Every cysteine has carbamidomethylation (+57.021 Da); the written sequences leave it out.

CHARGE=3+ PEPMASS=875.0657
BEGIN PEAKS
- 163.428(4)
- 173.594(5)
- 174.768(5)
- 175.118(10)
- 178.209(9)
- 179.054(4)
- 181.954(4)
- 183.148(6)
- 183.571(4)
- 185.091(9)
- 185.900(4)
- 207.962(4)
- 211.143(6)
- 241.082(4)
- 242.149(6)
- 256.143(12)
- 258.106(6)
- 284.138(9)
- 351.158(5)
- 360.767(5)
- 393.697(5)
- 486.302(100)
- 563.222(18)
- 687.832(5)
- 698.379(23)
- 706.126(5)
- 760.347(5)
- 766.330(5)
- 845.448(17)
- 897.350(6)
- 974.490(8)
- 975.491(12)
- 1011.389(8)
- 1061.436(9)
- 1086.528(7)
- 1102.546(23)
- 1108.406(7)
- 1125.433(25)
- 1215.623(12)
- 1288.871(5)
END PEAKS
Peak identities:
| m/z | ion |
|---|---|
| 175.118 | y1 |
| 486.302 | y4 |
| 698.379 | y6 |
| 845.448 | y7 |
| 974.490 | y8 |
| 1102.546 | y9 |
| 1215.623 | y10 |
| 185.091 | b2 |
| 897.350 | b9 |
| 1011.389 | b10 |
| 1125.433 | b11 |
| 563.222 | b11^2+ |
| 1061.436 | b11-CH4SO |
| 1108.406 | b11-NH3 |
| 183.148 | PI-CO internal |
| 211.143 | PI internal |
| 242.149 | LQ internal |
| 256.143 | PW-CO internal |
| 258.106 | QE internal |
| 284.138 | PW internal |
Candidate sequences: {"(+26.02)-TGM(+15.99)GDGQHANNPWLQEFPDPITR": "likely", "(+26.02)-TGMGDGQH(+15.99)ANNPWLQEFPDPITR": "long shot"}
The peaks do not settle the modification site.
Neutral mass: 2622.175 Da

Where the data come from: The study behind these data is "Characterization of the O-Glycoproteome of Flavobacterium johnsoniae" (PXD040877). Taxonomy: Flavobacterium johnsoniae UW101. Experimental condition: strain: UW101; material: soluble fraction; extract: SDS-PAGE gel bands, trypsin digest. Digestion was done with trypsin. Instrument used: Orbitrap Fusion Lumos.